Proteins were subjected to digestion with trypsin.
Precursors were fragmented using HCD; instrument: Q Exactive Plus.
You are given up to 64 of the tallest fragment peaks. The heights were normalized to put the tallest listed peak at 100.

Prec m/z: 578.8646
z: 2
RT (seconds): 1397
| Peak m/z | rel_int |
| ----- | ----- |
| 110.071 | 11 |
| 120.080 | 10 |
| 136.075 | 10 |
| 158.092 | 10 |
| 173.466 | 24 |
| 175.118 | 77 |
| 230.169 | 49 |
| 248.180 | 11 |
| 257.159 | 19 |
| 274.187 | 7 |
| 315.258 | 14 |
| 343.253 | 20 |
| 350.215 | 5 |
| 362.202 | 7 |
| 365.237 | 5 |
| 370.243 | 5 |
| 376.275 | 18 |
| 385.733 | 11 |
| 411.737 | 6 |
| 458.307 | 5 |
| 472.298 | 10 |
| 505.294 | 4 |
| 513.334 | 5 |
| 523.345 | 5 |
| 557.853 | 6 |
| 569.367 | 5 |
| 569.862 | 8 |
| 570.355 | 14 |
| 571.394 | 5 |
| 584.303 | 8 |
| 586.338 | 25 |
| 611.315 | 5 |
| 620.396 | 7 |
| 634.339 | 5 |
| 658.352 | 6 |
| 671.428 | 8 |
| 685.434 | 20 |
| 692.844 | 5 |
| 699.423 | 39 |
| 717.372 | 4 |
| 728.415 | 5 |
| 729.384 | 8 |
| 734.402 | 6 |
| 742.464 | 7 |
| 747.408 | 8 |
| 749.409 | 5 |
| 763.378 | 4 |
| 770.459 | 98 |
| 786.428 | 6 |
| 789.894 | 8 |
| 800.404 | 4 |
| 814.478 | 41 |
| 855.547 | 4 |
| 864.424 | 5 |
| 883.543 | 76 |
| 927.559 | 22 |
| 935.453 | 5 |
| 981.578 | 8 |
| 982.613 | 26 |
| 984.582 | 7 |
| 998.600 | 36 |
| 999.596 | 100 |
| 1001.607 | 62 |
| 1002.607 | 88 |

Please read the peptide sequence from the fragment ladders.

The precursor ion at m/z 578.8646 carries charge 2+, so its neutral mass is 1155.715 Da.

For the y series, read from the C-terminus and start from water plus a proton (19.018):
y1 175.118: +156.100 = R
y2 274.187: +99.069 = V
y4 458.307: +184.120 = tentatively A + L/I, order unknown
y5 571.394: +113.087 = L/I
y6 685.434: +114.040 = N
y7 814.478: +129.044 = E
From the last y ion up to MH+: 342.24 = L/I with the terminal +229.16

b ions, from the N-terminus, starting at a proton (1.007):
b1 343.253: +342.246 = L/I with the terminal +229.16
b2 472.298: +129.045 = E
b3 586.338: +114.040 = N
b4 699.423: +113.085 = L/I
b5 770.459: +71.036 = A
b6 883.543: +113.084 = L/I
b7 982.613: +99.070 = V
Last b ion to whole peptide (MH+, less water): 156.10 = R

The peptide that matches is [TMT6plex]-IENLAIVR, with a calculated mass of 1155.718 Da. The mass differences alone cannot distinguish L from I.

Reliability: confident
Explained peaks:
mz,ion
158.092,y1-NH3
175.118,y1
230.169,tag ion
257.159,y2-NH3
274.187,y2
315.258,a1
343.253,b1
370.243,y3-NH3
458.307,y4
472.298,b2
569.862,precursor-H2O 2+
570.355,precursor-NH3 2+
571.394,y5
586.338,b3
671.428,a4
685.434,y6
699.423,b4
742.464,a5
770.459,b5
814.478,y7
855.547,a6
883.543,b6
982.613,b7